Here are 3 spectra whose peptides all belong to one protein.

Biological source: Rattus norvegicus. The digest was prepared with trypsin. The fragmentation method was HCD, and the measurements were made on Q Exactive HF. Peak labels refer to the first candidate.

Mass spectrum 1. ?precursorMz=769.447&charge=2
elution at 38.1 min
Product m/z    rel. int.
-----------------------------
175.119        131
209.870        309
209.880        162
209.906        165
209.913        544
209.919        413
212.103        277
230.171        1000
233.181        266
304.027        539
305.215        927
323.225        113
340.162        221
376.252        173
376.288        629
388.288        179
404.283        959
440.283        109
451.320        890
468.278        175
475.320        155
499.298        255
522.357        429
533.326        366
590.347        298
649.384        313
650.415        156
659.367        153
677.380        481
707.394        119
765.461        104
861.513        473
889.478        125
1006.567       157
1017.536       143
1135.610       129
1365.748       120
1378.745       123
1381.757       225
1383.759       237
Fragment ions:
y1 +K(tmtpro) 451.320
y2 +A 522.357
y3 +Q 650.415
y5 +PN 861.513
b1 +(tmtpro)-V 404.283
b2 +E 533.326
b3 +G 590.347
b4 +S 677.380
b4-H2O 659.367
a1 376.288
a4 649.384
int. PNQ 340.162
whole tag 305.215
Top candidate: (tmtpro)-VEGSPNQAK(tmtpro) (firm, 99%)

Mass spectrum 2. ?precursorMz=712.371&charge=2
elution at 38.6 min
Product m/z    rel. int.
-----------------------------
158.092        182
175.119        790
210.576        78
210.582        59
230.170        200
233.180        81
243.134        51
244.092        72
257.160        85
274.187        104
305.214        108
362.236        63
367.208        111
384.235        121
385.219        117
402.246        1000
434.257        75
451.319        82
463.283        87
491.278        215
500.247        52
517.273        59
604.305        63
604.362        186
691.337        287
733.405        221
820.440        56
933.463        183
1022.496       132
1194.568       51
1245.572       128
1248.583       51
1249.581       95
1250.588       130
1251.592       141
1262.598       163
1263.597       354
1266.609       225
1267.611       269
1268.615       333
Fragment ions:
y1 +R 175.119
y2 +V 274.187
y3 +Q 402.246
y4 +D 517.273
y5 +S 604.305
y6 +S 691.337
y8 +LE 933.463
b1 +(tmtpro)-G 362.236
b2 +E 491.278
b3 +L 604.362
b4 +E 733.405
b5 +S 820.440
b7 +SD 1022.496
y1-NH3 158.092
y2-NH3 257.160
y3-H2O 384.235
y3-NH3 385.219
y4-NH3 500.247
a2 463.283
int. EL 243.134
int. DQ 244.092
whole tag 305.214
Top candidate: (tmtpro)-GELESSDQVR (firm, 99%)

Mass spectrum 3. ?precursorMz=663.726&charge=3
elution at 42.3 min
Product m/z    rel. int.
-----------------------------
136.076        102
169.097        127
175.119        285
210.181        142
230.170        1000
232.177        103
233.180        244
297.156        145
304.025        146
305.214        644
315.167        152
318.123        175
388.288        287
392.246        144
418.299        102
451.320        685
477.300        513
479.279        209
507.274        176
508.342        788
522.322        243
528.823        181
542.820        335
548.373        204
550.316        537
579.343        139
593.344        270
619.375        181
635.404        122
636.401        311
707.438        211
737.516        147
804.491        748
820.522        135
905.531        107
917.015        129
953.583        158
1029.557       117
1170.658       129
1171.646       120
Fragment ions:
y1 +K(tmtpro) 451.320
y2 +G 508.342
y3 +Q 636.401
y4 +A 707.438
y5 +P 804.491
y6 +T 905.531
b1 +(tmtpro)-K(tmtpro) 737.516
b3 +SE 953.583
b3++ 477.300
b4++ +M 542.820
b5++ +T 593.344
y3-NH3 619.375
int. PA 169.097
int. PAQ 297.156
whole tag 305.214
Top candidate: (tmtpro)-K(tmtpro)SEMTPAQGK(tmtpro) (firm, 99%)

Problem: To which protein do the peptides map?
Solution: Ribosome-binding protein 1 (Rrbp1, F1M853).

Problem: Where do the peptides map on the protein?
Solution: VEGSPNQAK (632-640), KSEMTPAQGK (651-660), GELESSDQVR (1233-1242).

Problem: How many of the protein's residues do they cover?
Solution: 29 of 1453 residues; coverage 2%.